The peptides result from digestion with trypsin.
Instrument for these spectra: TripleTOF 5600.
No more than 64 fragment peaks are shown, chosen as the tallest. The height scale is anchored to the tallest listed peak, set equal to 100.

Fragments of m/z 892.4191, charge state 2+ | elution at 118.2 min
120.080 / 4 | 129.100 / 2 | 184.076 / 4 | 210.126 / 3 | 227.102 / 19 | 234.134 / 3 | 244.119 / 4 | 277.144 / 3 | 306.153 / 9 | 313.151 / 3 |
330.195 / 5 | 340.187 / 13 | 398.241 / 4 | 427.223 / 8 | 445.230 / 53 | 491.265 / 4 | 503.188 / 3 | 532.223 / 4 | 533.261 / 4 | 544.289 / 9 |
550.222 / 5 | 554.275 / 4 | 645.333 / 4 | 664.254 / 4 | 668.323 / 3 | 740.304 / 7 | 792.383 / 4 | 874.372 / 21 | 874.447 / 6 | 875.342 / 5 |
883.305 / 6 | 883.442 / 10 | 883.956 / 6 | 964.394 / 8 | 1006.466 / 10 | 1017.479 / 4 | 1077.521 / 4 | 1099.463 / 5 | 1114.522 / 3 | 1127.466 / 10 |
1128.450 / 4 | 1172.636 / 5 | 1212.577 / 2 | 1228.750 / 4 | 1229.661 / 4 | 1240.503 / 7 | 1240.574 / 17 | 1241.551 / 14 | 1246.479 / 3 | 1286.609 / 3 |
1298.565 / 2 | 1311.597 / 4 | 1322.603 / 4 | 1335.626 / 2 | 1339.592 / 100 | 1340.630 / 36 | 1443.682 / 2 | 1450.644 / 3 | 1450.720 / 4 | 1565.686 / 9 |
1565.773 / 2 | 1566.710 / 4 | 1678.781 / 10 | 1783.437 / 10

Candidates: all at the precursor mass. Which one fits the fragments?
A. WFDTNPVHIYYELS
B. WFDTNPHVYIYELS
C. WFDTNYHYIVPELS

C, i.e. WFDTNYHYIVPELS.

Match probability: 99%
Ions assigned:
F immonium	120.080
internal PE	227.102
a2	306.153
y4-H2O	427.223
y4	445.230
b4-H2O	532.223
y5	544.289
b4	550.222
b5	664.254
y11²⁺	668.323
b7	964.394
b8	1127.466
b9	1240.503
a10	1311.597
y11	1335.626
b10	1339.592
y12	1450.644
b12	1565.686
b13	1678.781